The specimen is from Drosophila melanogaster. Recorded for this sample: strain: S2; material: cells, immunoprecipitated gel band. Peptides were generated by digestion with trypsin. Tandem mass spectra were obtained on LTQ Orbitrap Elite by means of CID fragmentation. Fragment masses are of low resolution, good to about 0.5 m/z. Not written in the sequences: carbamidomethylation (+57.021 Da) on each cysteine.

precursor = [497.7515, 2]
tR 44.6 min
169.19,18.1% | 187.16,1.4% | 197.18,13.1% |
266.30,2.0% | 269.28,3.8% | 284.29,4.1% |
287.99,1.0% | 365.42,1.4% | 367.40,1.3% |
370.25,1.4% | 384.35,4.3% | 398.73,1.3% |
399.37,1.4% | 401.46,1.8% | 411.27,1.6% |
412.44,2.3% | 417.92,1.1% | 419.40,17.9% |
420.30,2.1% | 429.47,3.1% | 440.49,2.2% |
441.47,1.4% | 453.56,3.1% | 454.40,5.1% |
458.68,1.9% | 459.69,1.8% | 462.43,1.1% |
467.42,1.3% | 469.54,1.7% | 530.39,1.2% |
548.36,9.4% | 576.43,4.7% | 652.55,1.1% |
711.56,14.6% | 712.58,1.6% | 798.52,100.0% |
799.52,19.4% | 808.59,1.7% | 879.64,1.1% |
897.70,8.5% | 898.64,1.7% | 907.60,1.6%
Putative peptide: PVSYEPFR, 99%
Modifications: none
Elemental formula: C47H67N11O13
Intensity explained: 82%
Taxon: Drosophila melanogaster
Interpreted peaks:
y3 +PFR	419.40
y4 +E	548.36
y5 +Y	711.56
y6 +S	798.52
y7 +V	897.70
b2 +PV	197.18
b3 +S	284.29
b5 +YE	576.43
y7-H2O^2	440.49
b3-H2O	266.30
b4-H2O	429.47
a2	169.19
y3 isotope	420.30
y5 isotope	712.58
y6 isotope	799.52
y7 isotope	898.64